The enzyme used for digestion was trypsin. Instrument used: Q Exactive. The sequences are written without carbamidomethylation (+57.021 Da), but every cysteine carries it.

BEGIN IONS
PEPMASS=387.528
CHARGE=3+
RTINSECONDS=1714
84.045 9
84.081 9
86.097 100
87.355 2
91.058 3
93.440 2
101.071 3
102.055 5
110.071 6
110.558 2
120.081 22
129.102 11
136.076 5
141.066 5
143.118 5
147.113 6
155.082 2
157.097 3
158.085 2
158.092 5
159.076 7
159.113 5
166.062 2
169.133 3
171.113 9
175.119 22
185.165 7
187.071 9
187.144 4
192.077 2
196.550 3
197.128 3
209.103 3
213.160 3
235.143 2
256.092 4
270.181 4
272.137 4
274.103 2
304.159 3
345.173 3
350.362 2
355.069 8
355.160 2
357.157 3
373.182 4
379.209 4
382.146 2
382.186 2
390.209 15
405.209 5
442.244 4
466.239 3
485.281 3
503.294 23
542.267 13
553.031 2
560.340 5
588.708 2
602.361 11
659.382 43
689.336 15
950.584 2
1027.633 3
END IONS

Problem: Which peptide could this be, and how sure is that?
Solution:
1) VGESVFHTER 0.99

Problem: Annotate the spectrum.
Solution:
- imm F, 120.08
- y1, 175.12
- y5, 689.34
- y4, 542.27
- a2, 129.10
- imm E-H2O, 84.05
- imm H, 110.07
- imm E, 102.06
- y1-NH3, 158.09
- y3, 405.21
- int. GES-H2O, 256.09
- b2, 157.10
- y2, 304.16
- y5++, 345.17
- b4-H2O, 355.16
- int. GES, 274.10